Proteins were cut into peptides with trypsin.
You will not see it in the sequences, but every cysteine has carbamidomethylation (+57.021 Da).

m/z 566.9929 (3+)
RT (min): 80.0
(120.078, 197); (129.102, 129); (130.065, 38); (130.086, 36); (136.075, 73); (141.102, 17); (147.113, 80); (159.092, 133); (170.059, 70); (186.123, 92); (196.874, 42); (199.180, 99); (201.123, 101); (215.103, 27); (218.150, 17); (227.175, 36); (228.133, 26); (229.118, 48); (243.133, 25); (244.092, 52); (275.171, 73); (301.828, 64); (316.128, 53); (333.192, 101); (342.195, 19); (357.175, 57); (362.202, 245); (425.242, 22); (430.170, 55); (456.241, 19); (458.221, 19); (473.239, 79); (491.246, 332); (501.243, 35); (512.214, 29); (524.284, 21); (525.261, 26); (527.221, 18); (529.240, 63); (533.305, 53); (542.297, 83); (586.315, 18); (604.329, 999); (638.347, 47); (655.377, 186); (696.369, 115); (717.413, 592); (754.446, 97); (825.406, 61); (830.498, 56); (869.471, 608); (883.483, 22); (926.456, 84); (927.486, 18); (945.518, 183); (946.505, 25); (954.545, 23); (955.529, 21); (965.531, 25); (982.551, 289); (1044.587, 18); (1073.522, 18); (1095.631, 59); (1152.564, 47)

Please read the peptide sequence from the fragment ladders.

Precursor m/z 566.9929 at 3+ works out to 1697.957 Da neutral mass.

y series (read from the C-terminus; start 19.018, water plus a proton):
y1 147.113: +128.095 = K
y2 218.150: +71.037 = A
y3 275.171: +57.021 = G
y4 362.202: +87.031 = S
y5 491.246: +129.044 = E
y6 604.329: +113.083 = L/I
y7 717.413: +113.084 = L/I
y8 830.498: +113.085 = L/I
y9 945.518: +115.020 = D
y10 1044.587: +99.069 = V
From the final y ion to the whole peptide (MH+): 654.38 = an open gap

b series (read from the N-terminus; start 1.007, a proton):
b2 186.123: +185.116 = a gap, perhaps G + K
b? 542.297: +356.174 = an open gap
b? 655.377: +113.080 = L/I
b? 754.446: +99.069 = V
b? 869.471: +115.025 = D
b? 982.551: +113.080 = L/I
b? 1095.631: +113.080 = L/I

These singly charged ions give only part of the sequence: <185.116><356.174>LVDLLLESGAK. Read L as L or I.

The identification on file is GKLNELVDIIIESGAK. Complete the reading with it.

The gap of 185.116 is GK, calculated 185.116.
The gap of 356.174 is LNE, calculated 356.170.
Total: 1697.956 Da calculated, 1697.957 Da from the precursor.

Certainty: near certain
Ion assignments: y1 147.11 | y2 218.15 | y3 275.17 | y4 362.20 | y5 491.25 | y6 604.33 | y7 717.41 | y8 830.50 | y9 945.52 | y10 1044.59 | b2 186.12 | b5 542.30 | b6 655.38 | b7 754.45 | b8 869.47 | b9 982.55 | b10 1095.63 | y1-H2O 129.10 | y1-NH3 130.09 | y2-NH3 201.12 | y5-H2O 473.24 | y6-H2O 586.32 | b3-H2O²⁺ 141.10 | b5-H2O 524.28 | b5-NH3 525.26 | b6-NH3 638.35 | b9-NH3 965.53 | II-CO internal 199.18 | VD internal 215.10 | II internal 227.18 | LN internal 228.13 | DI internal 229.12 | EL internal 243.13 | NE internal 244.09 | LNE internal 357.18 | NELV internal 456.24